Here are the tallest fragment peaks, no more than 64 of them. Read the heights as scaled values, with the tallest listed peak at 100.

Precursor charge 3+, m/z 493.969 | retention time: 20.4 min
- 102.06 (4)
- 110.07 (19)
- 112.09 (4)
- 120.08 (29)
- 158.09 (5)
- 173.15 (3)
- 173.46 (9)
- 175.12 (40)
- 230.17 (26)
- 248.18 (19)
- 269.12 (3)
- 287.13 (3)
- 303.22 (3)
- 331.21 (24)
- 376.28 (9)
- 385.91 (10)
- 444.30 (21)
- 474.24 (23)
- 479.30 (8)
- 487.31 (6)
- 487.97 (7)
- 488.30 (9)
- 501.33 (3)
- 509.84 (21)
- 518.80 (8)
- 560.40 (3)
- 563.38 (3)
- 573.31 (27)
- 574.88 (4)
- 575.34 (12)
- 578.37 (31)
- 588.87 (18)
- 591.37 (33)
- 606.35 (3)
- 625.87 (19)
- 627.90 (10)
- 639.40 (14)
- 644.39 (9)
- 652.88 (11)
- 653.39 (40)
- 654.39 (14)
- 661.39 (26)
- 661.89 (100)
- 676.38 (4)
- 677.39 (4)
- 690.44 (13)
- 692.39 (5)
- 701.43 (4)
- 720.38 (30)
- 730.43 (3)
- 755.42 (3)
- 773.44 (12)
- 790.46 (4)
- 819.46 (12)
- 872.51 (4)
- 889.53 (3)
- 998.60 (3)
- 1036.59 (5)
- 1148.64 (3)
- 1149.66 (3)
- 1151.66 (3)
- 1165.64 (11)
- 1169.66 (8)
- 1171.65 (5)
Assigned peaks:
175.12: y1
790.46: y4
889.53: y5
1036.59: y6
518.80: y6^2+
575.34: y7^2+
331.21: b1
444.30: b2
591.37: b3
690.44: b4
588.87: b6^2+
653.39: b7^2+
158.09: y1-17
287.13: y2-17
644.39: y3-17
773.44: y4-17
872.51: y5-17
303.22: a1
563.38: a3
487.97: parent-18^3+
102.06: E immonium
112.09: R-17 immonium
120.08: F immonium
230.17: cleaved tag
488.30: parent-18^3+ isotope
Best hit: (+229.16)-TLFVEK(+229.16)ER
Estimated confidence: 99%
Modified residues: a TMT 6/10/11-plex tag on the N-terminus and a TMT 6/10/11-plex tag on K6
Cleavages seen: 6 of 7
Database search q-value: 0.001
Source protein: Heat shock protein HSP 90-alpha (HSP90AA1, P07900)
Residues: 219-226
Taxon: Homo sapiens
Termini: one end was not made by the enzyme

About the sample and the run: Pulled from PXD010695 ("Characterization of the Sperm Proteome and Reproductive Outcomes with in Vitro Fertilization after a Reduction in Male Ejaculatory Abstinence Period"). The origin of the sample is Homo sapiens. Conditions of this sample: material: sperm from semen; clinical group: normal. The peptides come from proteins digested with trypsin. Measured on Orbitrap Fusion (HCD).